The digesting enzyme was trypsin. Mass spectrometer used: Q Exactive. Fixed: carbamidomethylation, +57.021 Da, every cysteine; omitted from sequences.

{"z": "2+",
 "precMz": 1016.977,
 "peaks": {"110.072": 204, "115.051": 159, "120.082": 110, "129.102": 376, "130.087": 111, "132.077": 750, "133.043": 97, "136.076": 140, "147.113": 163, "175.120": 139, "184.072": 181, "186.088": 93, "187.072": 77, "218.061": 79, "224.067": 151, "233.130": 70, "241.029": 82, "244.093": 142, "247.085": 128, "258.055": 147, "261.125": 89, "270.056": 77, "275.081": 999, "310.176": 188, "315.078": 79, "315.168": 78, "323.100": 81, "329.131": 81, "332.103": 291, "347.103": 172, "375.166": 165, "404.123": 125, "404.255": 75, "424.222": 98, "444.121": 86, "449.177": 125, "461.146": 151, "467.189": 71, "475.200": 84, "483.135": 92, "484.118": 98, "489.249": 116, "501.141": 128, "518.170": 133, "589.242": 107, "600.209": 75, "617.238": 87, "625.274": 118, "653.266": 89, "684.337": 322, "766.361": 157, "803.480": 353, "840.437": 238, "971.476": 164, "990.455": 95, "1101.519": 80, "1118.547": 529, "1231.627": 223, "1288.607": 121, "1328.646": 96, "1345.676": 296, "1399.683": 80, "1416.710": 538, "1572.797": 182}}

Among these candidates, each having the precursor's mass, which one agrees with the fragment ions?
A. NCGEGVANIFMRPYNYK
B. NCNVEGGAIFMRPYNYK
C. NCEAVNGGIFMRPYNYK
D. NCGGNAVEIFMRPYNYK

Select A (NCGEGVANIFMRPYNYK).

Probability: 0.99
Fragment assignments: y1 147.113; y2 310.176; y3 424.222; y5 684.337; y6 840.437; y7 971.476; y8 1118.547; y9 1231.627; y10 1345.676; y11 1416.710; y13 1572.797; b2 275.081; b3 332.103; b4 461.146; b5 518.170; b6 617.238; y1-H2O 129.102; y1-NH3 130.087; y8-NH3 1101.519; y10-NH3 1328.646; y11-NH3 1399.683; b2-NH3 258.055; b3-NH3 315.078; b4-NH3 444.121; b5-NH3 501.141; b6-NH3 600.209; a2 247.085; a6 589.242; internal AN 186.088; internal GE 187.072; internal CG 218.061; internal PY-CO 233.130; internal GEG 244.093; internal PY 261.125; internal CGE 347.103; internal PYN 375.166; internal CGEG 404.123; Imm-F 120.082; Imm-C(cam) 133.043; Imm-Y 136.076